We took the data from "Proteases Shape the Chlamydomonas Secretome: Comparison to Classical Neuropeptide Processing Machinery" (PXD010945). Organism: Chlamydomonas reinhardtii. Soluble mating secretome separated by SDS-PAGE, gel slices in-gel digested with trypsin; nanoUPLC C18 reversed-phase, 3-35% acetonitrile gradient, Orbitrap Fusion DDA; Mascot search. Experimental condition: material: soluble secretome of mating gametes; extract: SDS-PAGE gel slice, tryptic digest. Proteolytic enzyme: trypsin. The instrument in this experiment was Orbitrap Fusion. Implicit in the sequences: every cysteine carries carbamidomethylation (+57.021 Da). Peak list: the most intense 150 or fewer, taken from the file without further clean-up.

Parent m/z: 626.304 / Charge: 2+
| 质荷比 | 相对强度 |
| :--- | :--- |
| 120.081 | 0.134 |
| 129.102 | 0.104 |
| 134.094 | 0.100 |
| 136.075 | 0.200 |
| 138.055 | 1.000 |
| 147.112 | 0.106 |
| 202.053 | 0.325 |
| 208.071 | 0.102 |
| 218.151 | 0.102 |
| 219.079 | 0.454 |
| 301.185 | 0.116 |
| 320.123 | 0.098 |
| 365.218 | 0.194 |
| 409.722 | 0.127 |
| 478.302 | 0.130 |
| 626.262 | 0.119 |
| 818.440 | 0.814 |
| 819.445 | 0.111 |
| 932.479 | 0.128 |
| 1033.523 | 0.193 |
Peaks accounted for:
imm(F): 120.081
y1-18: 129.102
y1: 147.112
y2: 218.151
b2: 219.079
b3: 320.123
y3: 365.218
y7(2+): 409.722
y4: 478.302
y7: 818.440
y7 isotope: 819.445
y8: 932.479
y9: 1033.523
Proposed peptide: AM[+15.9949]TNPENLFAK
Est. probability: 99%
PTMs: oxidation on M2 | Explained intensity: 58% | Bond coverage: 7 of 10 | Source protein: Uncharacterized protein (CHLRE_12g547400v5, A8IYC7) | Position in protein: 128-138 | Species: Chlamydomonas reinhardtii | Precursor neutral mass: 1250.593 Da | Order taken from the database: A1-M2, P5-N7